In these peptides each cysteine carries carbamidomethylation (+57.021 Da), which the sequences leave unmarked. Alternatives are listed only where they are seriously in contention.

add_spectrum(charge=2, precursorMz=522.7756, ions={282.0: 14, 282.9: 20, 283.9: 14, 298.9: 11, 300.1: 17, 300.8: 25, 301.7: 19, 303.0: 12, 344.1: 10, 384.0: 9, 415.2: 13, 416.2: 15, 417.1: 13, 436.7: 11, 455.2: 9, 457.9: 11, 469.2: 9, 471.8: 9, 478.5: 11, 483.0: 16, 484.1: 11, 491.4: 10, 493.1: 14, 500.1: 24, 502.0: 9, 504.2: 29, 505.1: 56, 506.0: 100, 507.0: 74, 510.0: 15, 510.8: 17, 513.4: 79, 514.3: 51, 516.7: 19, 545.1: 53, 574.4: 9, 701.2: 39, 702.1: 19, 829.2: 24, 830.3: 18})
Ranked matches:
1) TNQGVELQR, very high, 99%
PTMs: none
Molecular formula: C42H73N15O16
Monoisotopic mass: 1043.5360 Da
Precursor error: +0.6 ppm
Share of listed intensity explained: 33%
Bonds covered: 5 of 8
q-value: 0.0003
Neutral mass: 1043.537 Da
Marked peaks:
303.0	y_2
344.1	b_3
384.0	b_4-NH3
415.2	y_7^2
416.2	y_3
483.0	b_5-NH3
500.1	b_5
513.4	p-H2O^2
545.1	y_4
701.2	y_6
702.1	y_6 13C
829.2	y_7

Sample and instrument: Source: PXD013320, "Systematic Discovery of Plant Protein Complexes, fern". Sample origin: Ceratopteris richardii. Enzyme used for proteolysis: trypsin. The data come from Orbitrap Fusion. Low-resolution MS/MS; allow 0.5 m/z on fragment masses.